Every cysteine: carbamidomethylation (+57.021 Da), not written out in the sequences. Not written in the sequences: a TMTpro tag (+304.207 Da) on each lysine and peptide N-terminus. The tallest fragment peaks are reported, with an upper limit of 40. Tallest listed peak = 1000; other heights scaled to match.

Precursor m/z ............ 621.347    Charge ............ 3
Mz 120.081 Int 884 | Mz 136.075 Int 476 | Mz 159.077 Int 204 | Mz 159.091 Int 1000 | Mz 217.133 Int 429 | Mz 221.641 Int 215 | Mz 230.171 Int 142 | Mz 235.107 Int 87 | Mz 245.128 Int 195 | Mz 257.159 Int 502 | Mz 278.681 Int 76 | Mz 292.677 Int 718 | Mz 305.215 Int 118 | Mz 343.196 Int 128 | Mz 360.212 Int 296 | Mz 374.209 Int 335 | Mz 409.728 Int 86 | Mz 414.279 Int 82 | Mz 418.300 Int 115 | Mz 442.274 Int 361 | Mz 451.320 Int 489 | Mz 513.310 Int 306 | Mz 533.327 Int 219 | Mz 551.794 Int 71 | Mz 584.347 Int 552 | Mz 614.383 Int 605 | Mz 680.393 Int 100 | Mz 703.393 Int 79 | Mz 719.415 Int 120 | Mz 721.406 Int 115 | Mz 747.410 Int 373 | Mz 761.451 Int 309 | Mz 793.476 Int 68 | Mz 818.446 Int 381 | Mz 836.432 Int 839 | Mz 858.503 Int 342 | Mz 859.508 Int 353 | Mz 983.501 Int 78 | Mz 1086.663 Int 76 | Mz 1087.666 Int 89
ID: HAAYAWPFYK - 99%
Molecular formula: C80[13C]14H130N16[15N]4O19; Calculated monoisotopic mass: 1861.0172 Da; Intensity explained: 78%; Backbone bonds with an ion: 9 of 9; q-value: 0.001
Annotation:
Mz 120.081 Int 884 imm(F) | Mz 136.075 Int 476 imm(Y) | Mz 159.077 Int 204 ? | Mz 159.091 Int 1000 imm(W) | Mz 217.133 Int 429 int(PF-CO) | Mz 221.641 Int 215 b(1)^2 | Mz 230.171 Int 142 ? | Mz 235.107 Int 87 int(AY) | Mz 245.128 Int 195 int(PF) | Mz 257.159 Int 502 b(2)^2 | Mz 278.681 Int 76 ? | Mz 292.677 Int 718 b(3)^2 | Mz 305.215 Int 118 intact tag | Mz 343.196 Int 128 ? | Mz 360.212 Int 296 ? | Mz 374.209 Int 335 b(4)^2 | Mz 409.728 Int 86 b(5)^2 | Mz 414.279 Int 82 a(1) | Mz 418.300 Int 115 ? | Mz 442.274 Int 361 b(1) | Mz 451.320 Int 489 y(1) | Mz 513.310 Int 306 b(2) | Mz 533.327 Int 219 ? | Mz 551.794 Int 71 ? | Mz 584.347 Int 552 b(3) | Mz 614.383 Int 605 y(2) | Mz 680.393 Int 100 ? | Mz 703.393 Int 79 ? | Mz 719.415 Int 120 a(4) | Mz 721.406 Int 115 ? | Mz 747.410 Int 373 b(4) | Mz 761.451 Int 309 y(3) | Mz 793.476 Int 68 ? | Mz 818.446 Int 381 b(5) | Mz 836.432 Int 839 ? | Mz 858.503 Int 342 y(4) | Mz 859.508 Int 353 y(4) iso1 | Mz 983.501 Int 78 ? | Mz 1086.663 Int 76 ? | Mz 1087.666 Int 89 ?

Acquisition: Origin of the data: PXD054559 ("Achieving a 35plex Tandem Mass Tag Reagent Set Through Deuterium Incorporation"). Origin (species): Homo sapiens. Proteolysis was carried out with trypsin. MS2 fragmentation method: HCD.